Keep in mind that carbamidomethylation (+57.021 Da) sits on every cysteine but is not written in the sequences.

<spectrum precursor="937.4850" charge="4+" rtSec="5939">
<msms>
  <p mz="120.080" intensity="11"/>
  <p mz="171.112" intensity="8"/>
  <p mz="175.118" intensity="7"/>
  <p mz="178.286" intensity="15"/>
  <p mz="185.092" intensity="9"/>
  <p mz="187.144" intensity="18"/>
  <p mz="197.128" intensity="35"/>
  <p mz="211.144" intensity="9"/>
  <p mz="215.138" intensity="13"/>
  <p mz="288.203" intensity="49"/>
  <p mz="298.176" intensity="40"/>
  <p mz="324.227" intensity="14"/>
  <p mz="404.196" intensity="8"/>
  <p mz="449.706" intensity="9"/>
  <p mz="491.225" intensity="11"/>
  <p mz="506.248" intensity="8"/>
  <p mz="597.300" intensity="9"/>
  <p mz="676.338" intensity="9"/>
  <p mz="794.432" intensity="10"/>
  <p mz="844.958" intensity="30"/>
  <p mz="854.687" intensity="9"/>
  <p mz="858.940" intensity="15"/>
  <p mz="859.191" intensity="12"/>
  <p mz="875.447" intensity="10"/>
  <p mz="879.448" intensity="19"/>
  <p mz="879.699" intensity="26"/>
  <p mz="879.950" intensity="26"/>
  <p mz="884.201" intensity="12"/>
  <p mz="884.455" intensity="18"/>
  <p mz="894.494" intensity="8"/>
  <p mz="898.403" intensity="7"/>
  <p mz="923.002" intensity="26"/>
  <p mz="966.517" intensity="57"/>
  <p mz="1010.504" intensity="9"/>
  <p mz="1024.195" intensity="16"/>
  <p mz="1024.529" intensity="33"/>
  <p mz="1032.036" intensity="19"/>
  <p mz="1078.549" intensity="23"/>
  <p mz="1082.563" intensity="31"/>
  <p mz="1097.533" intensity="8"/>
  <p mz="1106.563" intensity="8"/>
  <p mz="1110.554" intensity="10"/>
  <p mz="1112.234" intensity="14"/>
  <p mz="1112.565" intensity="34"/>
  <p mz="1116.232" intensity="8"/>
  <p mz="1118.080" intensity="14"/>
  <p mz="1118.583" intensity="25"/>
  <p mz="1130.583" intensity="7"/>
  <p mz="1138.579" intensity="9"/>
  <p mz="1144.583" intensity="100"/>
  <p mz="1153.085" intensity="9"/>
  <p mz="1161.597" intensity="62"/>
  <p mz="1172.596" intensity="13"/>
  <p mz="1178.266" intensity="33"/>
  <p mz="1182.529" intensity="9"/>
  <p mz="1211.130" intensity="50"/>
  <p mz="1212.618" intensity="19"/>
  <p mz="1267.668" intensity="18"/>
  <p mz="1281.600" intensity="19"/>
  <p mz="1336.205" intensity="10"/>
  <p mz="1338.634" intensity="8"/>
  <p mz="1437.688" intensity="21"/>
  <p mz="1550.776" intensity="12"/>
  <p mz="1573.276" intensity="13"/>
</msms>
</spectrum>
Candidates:
* LTTPTYGDLNHLVSATMSGVTTSLRFPGQLNADLR (0.99)
Modified residues: none
Formula: C163H264N46O53S
Monoisotopic mass: 3745.9098 Da
Explained intensity: 65%
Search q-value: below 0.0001
Protein match: Tubulin beta-6 chain (TUBB6, Q9BUF5)
Location: 217-251
Protein's organism: Homo sapiens
Measured neutral mass: 3745.911 Da
Interpreted peaks: 175.118 y1+; 288.203 y2+; 794.432 y14++; 844.958 y15++; 894.494 y16++; 923.002 y17++; 966.517 y18++; 1032.036 y19++; 1082.563 y20++; 1118.080 y21++; 1161.597 y22++; 1211.130 y23++; 1267.668 y24++; 1336.205 y25++; 1024.195 y29+++; 1078.549 y30+++; 1112.234 y31+++; 1144.583 y32+++; 1178.266 y33+++; 215.138 b2+; 1153.085 y22-NH3++; 197.128 b2-H2O+; 298.176 b3-H2O+; 187.144 a2+; 120.080 immonium F; 1024.529 y29+++ iso1; 1112.565 y31+++ iso1; 1118.583 y21++ iso1

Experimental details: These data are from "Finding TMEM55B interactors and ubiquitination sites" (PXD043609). Source organism: Homo sapiens. The sample: strain: U2OS; material: cells; genotype: overexpression of TMEM55B-GFP; extract: GFP immunoprecipitation, gel bands. Digestion: trypsin. Spectra were recorded on Orbitrap Fusion Lumos using HCD fragmentation.